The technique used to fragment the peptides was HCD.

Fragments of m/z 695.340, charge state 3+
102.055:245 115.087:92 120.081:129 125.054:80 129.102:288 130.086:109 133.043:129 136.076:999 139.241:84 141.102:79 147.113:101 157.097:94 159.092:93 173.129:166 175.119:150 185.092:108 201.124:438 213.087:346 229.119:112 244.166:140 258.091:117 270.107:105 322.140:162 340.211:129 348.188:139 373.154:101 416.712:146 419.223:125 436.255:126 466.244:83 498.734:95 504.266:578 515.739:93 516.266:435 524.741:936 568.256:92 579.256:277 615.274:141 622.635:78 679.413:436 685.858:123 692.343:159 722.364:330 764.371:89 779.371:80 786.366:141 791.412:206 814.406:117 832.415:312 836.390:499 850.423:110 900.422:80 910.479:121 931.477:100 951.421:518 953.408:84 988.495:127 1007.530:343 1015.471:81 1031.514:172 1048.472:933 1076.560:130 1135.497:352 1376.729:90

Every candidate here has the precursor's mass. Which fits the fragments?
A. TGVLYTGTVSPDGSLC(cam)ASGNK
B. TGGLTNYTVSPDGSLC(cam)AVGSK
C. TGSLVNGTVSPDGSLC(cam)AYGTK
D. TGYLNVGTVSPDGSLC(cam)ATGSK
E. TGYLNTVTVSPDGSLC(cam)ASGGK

(E)
How many b and y ions match? 3 for A, 1 for B, 1 for C, 2 for D and 14 for E.

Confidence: almost certain
Ion assignments: y1-18 at 129.102; y1-17 at 130.086; immonium C(cam) at 133.043; immonium Y at 136.076; y1 at 147.113; internal-SP-28 at 157.097; internal-TV-28 at 173.129; internal-SP at 185.092; internal-TV at 201.124; internal-PD at 213.087; internal-PDG at 270.107; b3 at 322.140; y4 at 348.188; y5 at 419.223; y11-18^2+ at 515.739; y11^2+ at 524.741; y12^2+ at 568.256; y6 at 579.256; y7 at 692.343; y8 at 779.371; b8-18 at 832.415; y9 at 836.390; b8 at 850.423; y10 at 951.421; y11 at 1048.472; y12 at 1135.497